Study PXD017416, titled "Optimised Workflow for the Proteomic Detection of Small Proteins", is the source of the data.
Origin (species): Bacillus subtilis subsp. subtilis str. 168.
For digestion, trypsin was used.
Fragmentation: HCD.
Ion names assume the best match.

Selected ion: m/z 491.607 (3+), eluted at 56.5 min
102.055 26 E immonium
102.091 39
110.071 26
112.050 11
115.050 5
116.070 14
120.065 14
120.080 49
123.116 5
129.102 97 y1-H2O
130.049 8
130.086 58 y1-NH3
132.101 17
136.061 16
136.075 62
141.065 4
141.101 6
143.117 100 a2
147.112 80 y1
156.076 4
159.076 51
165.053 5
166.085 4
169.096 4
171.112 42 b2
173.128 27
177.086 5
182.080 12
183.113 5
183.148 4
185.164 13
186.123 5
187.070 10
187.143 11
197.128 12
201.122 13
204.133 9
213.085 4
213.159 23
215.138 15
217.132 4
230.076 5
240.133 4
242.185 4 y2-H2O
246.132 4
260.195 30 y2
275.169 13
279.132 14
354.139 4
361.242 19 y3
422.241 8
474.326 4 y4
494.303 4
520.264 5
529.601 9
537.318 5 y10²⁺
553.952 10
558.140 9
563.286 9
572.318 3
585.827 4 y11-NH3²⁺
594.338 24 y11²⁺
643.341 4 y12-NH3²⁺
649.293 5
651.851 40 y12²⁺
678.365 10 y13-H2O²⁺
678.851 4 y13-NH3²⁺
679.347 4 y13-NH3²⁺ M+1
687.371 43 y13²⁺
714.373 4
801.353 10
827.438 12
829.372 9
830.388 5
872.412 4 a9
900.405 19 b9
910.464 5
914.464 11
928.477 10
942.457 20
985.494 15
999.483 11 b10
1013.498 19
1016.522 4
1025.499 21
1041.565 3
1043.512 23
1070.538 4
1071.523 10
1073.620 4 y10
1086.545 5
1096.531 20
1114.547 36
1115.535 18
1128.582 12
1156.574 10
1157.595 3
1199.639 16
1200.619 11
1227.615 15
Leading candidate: VADNSGAREVLTIK
Match confidence: very high
Not ruled out: n/a
Modified residues: none
Theoretical neutral mass: 1471.7995 Da
Matched intensity: 40%
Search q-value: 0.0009
Organism: Bacillus subtilis
Observed mass: 1471.799 Da